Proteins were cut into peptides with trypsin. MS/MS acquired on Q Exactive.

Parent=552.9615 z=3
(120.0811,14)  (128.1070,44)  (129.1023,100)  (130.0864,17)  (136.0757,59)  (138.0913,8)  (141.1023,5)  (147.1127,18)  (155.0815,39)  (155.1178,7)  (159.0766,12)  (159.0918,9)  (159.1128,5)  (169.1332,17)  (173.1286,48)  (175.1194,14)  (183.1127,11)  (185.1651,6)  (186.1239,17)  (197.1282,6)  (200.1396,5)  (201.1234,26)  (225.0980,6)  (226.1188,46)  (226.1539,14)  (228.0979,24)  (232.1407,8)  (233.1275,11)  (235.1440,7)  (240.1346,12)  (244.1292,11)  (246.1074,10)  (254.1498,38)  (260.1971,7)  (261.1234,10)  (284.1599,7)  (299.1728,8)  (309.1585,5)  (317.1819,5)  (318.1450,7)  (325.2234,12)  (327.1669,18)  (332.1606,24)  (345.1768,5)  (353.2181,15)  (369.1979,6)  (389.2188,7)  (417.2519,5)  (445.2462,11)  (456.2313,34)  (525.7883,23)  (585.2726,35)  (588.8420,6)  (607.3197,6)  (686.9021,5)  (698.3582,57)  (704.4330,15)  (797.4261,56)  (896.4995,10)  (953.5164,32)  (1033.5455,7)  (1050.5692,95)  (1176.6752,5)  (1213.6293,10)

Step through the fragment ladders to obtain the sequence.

Precursor m/z = 552.9615, charge = 3+, neutral mass = 1655.863 Da.

y-ion series, C-terminus onward, starting at 19.018 (water plus a proton):
y1 175.1194: +156.1016 = R
y2 232.1407: +57.0213 = G
y3 369.1979: +137.0572 = H
y4 456.2313: +87.0334 = S
y5 585.2726: +129.0413 = E
y6 698.3582: +113.0856 = L/I
y7 797.4261: +99.0679 = V
y8 896.4995: +99.0734 = V
y9 953.5164: +57.0169 = G
y10 1050.5692: +97.0528 = P
y11 1213.6293: +163.0601 = Y
MH+ exceeds the last y ion by 443.24, corresponding to a gap (residues unknown)

From a start of one proton (1.007), the b ions read from the N-terminal end:
b2 201.1234: +200.1161 = a gap that could be L/I + S, or T + V
b4 345.1768: +144.0534 = a gap that could be G + S

b 345.1768 plus y 1213.6293 differs from the neutral mass plus two protons by 99.07 = V

From these steps alone: [gap 200.1161][gap 144.0534]VYPGVVLESHGR. Any L could be I.

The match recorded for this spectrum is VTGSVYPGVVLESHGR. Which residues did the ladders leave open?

VT weighs 200.116, for the gap of 200.1161.
GS weighs 144.053, for the gap of 144.0534.
Total: 1655.863 Da calculated, 1655.863 Da from the precursor.

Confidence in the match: secure, 99%
Ions assigned: 136.0757 -> immonium Y; 155.0815 -> internal-PG; 159.0766 -> internal-TG; 173.1286 -> a2; 175.1194 -> y1; 183.1127 -> b2-H2O; 201.1234 -> b2; 225.0980 -> internal-SH; 226.1188 -> internal-GSV-H2O; 228.0979 -> internal-TGS-H2O; 232.1407 -> y2; 233.1275 -> internal-YP-CO; 240.1346 -> b3-H2O; 244.1292 -> internal-GSV; 246.1074 -> internal-TGS; 254.1498 -> internal-PGV; 261.1234 -> internal-YP; 317.1819 -> a4; 318.1450 -> internal-YPG; 327.1669 -> b4-H2O; 345.1768 -> b4; 353.2181 -> internal-PGVV; 369.1979 -> y3; 456.2313 -> y4; 525.7883 -> y10++; 585.2726 -> y5; 698.3582 -> y6; 797.4261 -> y7; 896.4995 -> y8; 953.5164 -> y9; 1033.5455 -> y10-NH3; 1050.5692 -> y10; 1213.6293 -> y11